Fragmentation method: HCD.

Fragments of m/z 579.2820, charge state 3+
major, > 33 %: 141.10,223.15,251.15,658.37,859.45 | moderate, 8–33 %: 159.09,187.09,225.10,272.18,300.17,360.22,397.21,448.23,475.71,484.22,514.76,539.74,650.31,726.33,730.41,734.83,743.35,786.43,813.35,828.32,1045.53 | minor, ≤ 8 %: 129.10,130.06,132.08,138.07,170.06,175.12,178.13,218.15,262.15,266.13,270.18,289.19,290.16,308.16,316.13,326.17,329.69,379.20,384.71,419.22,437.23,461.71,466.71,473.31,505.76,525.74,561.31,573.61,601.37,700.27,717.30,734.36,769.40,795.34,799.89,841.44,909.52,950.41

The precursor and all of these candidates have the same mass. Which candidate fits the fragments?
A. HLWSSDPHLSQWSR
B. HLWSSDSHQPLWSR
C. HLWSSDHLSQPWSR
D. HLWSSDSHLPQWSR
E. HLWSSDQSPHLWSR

(B)

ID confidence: 99%
Interpreted peaks:
y1 +R: 175.12
y2 +S: 262.15
y3 +W: 448.23
y4 +L: 561.31
y5 +P: 658.37
y5++: 329.69
y6 +Q: 786.43
y8++ +SH: 505.76
y11++ +SSD: 650.31
y12++ +W: 743.35
y13++ +L: 799.89
b2 +HL: 251.15
b3 +W: 437.23
b6 +SSD: 726.33
b7 +S: 813.35
b8 +H: 950.41
b8++: 475.71
b9++ +Q: 539.74
y6-NH3: 769.40
y6-H2O++: 384.71
y12-NH3++: 734.83
b3-H2O: 419.22
b7-H2O: 795.34
b8-H2O++: 466.71
a2: 223.15
precursor-NH3+++: 573.61
SH internal: 225.10
HQ internal: 266.13
LW-CO internal: 272.18
LW internal: 300.17
immonium W: 159.09